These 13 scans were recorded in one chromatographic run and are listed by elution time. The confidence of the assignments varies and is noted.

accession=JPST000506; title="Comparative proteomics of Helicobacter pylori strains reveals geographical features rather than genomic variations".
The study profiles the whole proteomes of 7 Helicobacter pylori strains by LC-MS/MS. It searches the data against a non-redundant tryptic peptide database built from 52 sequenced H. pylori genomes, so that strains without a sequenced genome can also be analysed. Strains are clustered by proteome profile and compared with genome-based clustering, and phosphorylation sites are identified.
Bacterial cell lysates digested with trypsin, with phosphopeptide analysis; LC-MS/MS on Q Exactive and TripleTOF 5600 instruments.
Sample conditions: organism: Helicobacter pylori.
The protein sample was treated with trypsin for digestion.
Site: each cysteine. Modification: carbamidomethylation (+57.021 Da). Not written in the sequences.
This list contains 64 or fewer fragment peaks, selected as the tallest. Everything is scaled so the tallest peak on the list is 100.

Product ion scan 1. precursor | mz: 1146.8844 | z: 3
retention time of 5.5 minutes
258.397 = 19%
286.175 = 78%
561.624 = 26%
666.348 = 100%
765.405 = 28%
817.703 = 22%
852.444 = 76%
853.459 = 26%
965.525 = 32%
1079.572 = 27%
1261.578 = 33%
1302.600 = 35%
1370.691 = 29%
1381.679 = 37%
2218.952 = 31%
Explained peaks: 666.35 is y6, 765.41 is y7, 852.44 is y8, 965.53 is y9, 1079.57 is y10, 1370.69 is y12
Proposed peptides:
1. FTHPISEDYGNVFEYGVIYQNLSVFSGLDK, possible
2. VTHPISEDYGNVFEYGM(+15.99)IYQNLSVFSGLDK, unlikely
Another sequence also explains some of the peaks.

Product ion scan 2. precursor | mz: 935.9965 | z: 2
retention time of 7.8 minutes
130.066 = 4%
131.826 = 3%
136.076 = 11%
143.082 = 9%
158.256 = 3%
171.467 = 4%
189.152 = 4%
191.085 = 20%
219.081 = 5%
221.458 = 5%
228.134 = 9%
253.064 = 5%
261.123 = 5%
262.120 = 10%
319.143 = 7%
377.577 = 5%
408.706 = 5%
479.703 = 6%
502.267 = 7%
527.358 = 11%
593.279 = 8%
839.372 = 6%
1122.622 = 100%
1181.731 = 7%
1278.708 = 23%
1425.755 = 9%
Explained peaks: 1122.62 is y9, 1278.71 is y11, 1425.76 is y12, 219.08 is b2, 593.28 is b5, 191.09 is a2, 228.13 is int(LN), 261.12 is int(PY), 262.12 is int(NF), 319.14 is int(NFG), 502.27 is int(PYLQ), 136.08 is imm. Y
Proposed peptides:
1. SMLNFGVPYLQVDFLK, probable

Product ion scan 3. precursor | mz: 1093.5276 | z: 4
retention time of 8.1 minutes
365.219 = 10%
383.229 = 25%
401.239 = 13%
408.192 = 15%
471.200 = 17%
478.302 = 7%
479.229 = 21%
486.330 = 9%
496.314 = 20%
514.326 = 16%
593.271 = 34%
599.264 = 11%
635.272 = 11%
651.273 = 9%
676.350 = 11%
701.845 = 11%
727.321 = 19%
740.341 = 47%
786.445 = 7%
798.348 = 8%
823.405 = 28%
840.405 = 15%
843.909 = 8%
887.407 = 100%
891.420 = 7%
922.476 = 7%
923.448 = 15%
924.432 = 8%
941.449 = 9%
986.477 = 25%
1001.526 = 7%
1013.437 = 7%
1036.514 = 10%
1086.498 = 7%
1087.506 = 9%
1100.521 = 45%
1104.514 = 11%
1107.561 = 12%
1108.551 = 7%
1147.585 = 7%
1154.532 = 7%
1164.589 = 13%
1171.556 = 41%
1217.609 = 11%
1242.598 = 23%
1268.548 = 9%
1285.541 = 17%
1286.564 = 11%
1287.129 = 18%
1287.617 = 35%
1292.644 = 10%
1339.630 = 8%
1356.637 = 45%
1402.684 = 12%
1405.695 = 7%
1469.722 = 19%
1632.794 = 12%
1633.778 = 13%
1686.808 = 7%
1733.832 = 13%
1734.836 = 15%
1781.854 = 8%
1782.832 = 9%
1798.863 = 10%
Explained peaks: 408.19 is y3, 479.23 is y4, 593.27 is y5, 740.34 is y6, 887.41 is y7, 986.48 is y8, 1100.52 is y9, 1171.56 is y10, 1242.60 is y11, 1356.64 is y12, 1469.72 is y13, 1632.79 is y14, 1733.83 is y15, 1287.13 is y22^2, 401.24 is b4, 514.33 is b5, 1001.53 is b10, 1164.59 is b11, 1798.86 is b17, 823.41 is y7-CH4SO, 922.48 is y8-CH4SO, 1107.56 is y10-CH4SO, 1154.53 is y10-NH3, 1292.64 is y12-CH4SO, 383.23 is b4-H2O, 496.31 is b5-H2O, 1633.78 is b16-H2O, 486.33 is a5, 471.20 is int(PNMQ), 599.26 is int(PNMQQ), 727.32 is int(PNMQQQ), 1734.84 is y15 13C
Proposed peptides:
1. VLSTIGSQTNYGTNTNFPNMQQQLTYLNAANVFFNAM(+15.99)NK, confident

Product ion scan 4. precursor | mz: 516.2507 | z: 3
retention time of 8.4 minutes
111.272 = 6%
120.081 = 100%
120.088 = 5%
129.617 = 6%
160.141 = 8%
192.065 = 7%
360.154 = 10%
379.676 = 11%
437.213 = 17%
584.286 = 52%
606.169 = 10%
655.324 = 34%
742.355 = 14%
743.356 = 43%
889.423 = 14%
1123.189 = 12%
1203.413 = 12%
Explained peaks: 437.21 is y3, 584.29 is y4, 655.32 is y5, 742.36 is y6, 889.42 is y7, 120.08 is imm. F
Proposed peptides:
1. NADIMLFSAFFRD, probable

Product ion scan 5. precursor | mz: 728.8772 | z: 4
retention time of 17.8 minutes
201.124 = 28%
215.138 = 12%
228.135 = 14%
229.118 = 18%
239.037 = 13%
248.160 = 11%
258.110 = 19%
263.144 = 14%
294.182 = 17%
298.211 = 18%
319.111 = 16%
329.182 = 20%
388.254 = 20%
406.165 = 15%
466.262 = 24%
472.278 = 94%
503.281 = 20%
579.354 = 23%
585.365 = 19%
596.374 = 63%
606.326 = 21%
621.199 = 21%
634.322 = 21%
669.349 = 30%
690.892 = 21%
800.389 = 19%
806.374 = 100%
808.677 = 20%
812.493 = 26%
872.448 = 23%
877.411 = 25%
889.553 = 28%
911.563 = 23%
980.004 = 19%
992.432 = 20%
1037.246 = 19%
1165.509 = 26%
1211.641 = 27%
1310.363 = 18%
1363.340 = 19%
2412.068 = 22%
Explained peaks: 388.25 is y3, 503.28 is y4, 634.32 is y5, 806.37 is y7, 877.41 is y8, 1165.51 is y11, 298.21 is b3, 596.37 is b6, 579.35 is b6-NH3, 889.55 is b9-H2O
Proposed peptides:
1. LAILNAPITLEDIQELSSNAGDMDLQK, probable

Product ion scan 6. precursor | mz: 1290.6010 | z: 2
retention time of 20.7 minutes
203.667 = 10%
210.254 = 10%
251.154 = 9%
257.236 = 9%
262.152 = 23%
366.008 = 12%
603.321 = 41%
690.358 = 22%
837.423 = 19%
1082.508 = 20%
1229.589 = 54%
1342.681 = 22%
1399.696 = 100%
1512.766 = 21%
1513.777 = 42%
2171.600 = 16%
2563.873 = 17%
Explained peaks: 262.15 is y2, 603.32 is y6, 690.36 is y7, 837.42 is y8, 1082.51 is y10, 1229.59 is y11, 1342.68 is y12, 1399.70 is y13, 1512.77 is y14
Proposed peptides:
1. AFFDSNSNNALGLFNMFSGNAVSR, probable

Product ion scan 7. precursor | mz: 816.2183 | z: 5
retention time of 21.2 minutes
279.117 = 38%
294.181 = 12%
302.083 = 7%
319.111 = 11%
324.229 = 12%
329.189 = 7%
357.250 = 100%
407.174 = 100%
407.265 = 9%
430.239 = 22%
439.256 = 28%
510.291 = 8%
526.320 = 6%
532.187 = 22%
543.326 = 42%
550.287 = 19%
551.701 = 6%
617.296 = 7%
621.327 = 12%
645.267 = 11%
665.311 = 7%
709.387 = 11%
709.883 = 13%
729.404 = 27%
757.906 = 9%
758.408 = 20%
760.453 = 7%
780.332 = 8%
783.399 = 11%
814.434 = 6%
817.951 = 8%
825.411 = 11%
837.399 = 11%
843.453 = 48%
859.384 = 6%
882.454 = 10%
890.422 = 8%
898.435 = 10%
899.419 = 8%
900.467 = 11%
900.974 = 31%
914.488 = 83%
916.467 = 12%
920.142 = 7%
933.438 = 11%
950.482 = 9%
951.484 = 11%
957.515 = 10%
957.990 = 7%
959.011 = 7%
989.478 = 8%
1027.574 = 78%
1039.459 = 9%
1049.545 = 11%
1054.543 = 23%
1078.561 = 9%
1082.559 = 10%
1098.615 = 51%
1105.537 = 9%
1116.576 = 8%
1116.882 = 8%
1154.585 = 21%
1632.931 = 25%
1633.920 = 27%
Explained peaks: 357.25 is y3, 543.33 is y4, 729.40 is y5, 843.45 is y6, 914.49 is y7, 1027.57 is y8, 1098.62 is y9, 1632.93 is y14, 1054.54 is y27^3, 1116.58 is y29^3, 279.12 is b2, 407.17 is b3, 916.47 is b8, 1116.88 is b30^3, 899.42 is b8-NH3, 324.23 is int(PLL), 439.26 is int(PLLD), 510.29 is int(PLLDA)
Proposed peptides:
1. MFQPLLDAYTDSTHLDETTHKPPINIALANWWPLK, possible
2. MFQPLLDAYTDSTHLDETTHKPPLNIALANWWPLK, possible
These differ only by I and L, which have the same mass.

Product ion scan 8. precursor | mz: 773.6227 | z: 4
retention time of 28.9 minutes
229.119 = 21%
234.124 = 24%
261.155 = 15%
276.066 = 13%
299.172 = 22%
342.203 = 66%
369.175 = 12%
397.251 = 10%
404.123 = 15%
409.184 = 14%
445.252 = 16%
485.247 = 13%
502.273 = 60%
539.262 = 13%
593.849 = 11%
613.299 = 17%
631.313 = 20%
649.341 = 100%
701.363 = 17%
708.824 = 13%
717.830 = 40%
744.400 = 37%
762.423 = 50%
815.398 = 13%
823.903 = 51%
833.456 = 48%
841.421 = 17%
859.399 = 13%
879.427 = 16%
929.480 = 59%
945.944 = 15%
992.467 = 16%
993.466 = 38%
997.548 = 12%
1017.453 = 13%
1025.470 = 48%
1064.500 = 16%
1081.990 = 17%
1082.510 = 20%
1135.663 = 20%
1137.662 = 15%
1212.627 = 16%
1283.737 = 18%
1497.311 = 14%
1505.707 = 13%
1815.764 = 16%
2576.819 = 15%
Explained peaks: 261.16 is y2, 485.25 is y4, 613.30 is y5, 992.47 is y8, 717.83 is y12^2, 823.90 is y14^2, 1025.47 is y17^2, 1081.99 is y18^2, 993.47 is y26^3, 229.12 is b2, 342.20 is b3, 631.31 is b6, 744.40 is b7, 929.48 is b9, 234.12 is y4-H2O^2, 708.82 is y12-H2O^2, 815.40 is y14-NH3^2, 879.43 is y15-NH3^2, 841.42 is b8-NH3, 276.07 is int(CD), 299.17 is int(ALN), 404.12 is int(CDQ)
Proposed peptides:
1. LDLMSALNALCDQVLENQAHNQQSHNK, confident

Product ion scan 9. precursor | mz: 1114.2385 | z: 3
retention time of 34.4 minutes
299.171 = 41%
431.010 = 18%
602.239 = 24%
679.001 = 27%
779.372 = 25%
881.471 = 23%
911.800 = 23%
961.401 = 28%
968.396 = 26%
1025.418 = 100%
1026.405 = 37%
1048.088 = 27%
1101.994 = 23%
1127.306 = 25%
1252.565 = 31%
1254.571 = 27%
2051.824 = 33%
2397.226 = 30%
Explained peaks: 968.40 is y9, 1025.42 is y10, 1252.57 is y12, 299.17 is b3
Proposed peptides:
1. INAIGGLNALKPDGAFYLFINIGGLCGGDSM(+15.99)R, possible

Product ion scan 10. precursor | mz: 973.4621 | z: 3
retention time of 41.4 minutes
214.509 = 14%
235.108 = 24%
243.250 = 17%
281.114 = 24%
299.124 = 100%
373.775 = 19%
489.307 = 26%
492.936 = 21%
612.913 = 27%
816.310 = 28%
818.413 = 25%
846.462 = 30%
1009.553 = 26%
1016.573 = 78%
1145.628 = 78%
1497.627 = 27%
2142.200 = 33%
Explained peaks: 489.31 is y4, 846.46 is y7, 1016.57 is y9, 1145.63 is y10, 1497.63 is b13
Proposed peptides:
1. ALGIECEEFEDGFYIEGLEDITQLK, possible

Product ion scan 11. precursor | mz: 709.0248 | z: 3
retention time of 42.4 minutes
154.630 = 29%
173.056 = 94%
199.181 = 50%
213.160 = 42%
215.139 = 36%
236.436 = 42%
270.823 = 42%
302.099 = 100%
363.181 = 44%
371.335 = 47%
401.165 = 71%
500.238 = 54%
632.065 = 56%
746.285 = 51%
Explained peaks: 173.06 is b2, 302.10 is b3, 401.17 is b4, 500.24 is b5, 213.16 is int(VI)
Proposed peptides:
1. GDEVVIIAYNHLQYSFEK, possible

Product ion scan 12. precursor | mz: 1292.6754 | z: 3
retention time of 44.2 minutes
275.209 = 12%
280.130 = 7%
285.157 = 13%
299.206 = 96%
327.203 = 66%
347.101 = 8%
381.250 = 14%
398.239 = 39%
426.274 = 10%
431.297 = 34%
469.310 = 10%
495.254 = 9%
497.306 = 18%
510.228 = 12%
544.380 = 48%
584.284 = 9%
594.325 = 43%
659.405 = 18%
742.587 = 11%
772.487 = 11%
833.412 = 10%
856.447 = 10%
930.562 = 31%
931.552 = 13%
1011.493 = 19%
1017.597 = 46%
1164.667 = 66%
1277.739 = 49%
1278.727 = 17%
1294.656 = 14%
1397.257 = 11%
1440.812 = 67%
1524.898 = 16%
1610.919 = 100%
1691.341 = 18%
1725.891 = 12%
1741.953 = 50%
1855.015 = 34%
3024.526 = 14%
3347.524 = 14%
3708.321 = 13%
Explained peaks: 275.21 is y2, 431.30 is y4, 544.38 is y5, 659.41 is y6, 772.49 is y7, 930.56 is y9, 1017.60 is y10, 1164.67 is y11, 1277.74 is y12, 1440.81 is y13, 1610.92 is y15, 1741.95 is y16, 1855.02 is y17, 1725.89 is y31^2, 327.20 is b4, 426.27 is b5, 497.31 is b6, 856.45 is b9, 594.33 is b7-NH3, 299.21 is a4, 469.31 is a6, 285.16 is int(VAN), 398.24 is int(IVAN)
Proposed peptides:
1. VGGIVANMNDLSTYMVENLLMGLYLFSSALDLGVKK, probable

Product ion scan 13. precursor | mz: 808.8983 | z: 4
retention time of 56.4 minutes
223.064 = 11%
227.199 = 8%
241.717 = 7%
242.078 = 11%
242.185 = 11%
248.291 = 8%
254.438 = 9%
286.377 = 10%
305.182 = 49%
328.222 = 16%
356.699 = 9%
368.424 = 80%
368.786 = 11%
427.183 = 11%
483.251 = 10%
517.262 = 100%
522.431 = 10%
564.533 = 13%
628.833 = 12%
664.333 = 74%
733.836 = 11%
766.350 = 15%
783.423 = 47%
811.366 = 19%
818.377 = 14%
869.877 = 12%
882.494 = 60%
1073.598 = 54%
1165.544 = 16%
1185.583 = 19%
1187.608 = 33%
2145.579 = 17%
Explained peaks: 305.18 is y3, 517.26 is y5, 664.33 is y6, 811.37 is y7, 328.22 is b3, 783.42 is b7, 882.49 is b8, 1185.58 is b11, 242.19 is int(LK), 427.18 is int(PDDV)
Proposed peptides:
1. TLLKPDDVMDGVASMIHEVGIEAM(+15.99)FPDGTK, likely
2. TLLKPDDVMDGVASM(+15.99)IHEVGIEAMFPDGTK, unlikely
The doubt is over which residue is modified.